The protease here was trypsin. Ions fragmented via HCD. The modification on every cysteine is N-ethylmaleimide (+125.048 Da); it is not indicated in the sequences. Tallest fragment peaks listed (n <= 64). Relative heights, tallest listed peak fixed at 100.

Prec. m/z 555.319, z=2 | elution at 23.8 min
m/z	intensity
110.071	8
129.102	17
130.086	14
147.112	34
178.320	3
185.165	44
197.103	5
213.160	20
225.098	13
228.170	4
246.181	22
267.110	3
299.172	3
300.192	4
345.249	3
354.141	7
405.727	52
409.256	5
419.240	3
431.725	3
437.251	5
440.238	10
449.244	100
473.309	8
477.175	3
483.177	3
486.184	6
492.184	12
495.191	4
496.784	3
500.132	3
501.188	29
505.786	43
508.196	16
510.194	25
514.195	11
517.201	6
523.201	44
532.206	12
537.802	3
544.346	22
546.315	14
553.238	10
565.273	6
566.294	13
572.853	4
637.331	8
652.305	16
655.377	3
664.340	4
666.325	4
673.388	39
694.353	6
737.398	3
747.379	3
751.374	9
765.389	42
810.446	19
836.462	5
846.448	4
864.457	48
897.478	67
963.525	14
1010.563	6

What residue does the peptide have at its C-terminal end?
K (lysine).

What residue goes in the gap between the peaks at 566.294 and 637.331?
The match is alanine (A): gap 71.037, residue mass 71.037.

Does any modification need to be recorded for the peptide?
No, none.

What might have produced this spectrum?
  VLSHEAGAVVK [0.99]

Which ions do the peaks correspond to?
imm(H) = 110.071, y1-H2O = 129.102, y1-NH3 = 130.086, y1 = 147.112, a2 = 185.165, int. SH-CO = 197.103, b2 = 213.160, int. SH = 225.098, y2-H2O = 228.170, y2 = 246.181, int. HE = 267.110, int. AGAV = 299.172, b3 = 300.192, y3 = 345.249, int. SHE = 354.141, y8++ = 405.727, a4 = 409.256, b4-H2O = 419.240, b4 = 437.251, y9-H2O++ = 440.238, y9++ = 449.244, y5 = 473.309, y10-H2O++ = 496.784, y10++ = 505.786, y6 = 544.346, precursor-H2O++ = 546.315, b5 = 566.294, b6 = 637.331, y7-H2O = 655.377, y7 = 673.388, b7 = 694.353, a8 = 737.398, b8-H2O = 747.379, b8 = 765.389, y8 = 810.446, a9 = 836.462, b9-H2O = 846.448, b9 = 864.457, y9 = 897.478, b10 = 963.525, y10 = 1010.563

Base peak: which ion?
That's y9++ at m/z 449.244, in other words the last 9 residues (SHEAGAVVK), charge 2+.

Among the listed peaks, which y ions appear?
y1, y2, y3, y5, y6, y7, y8, y9 and y10.

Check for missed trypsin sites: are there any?
Missed cleavages: none.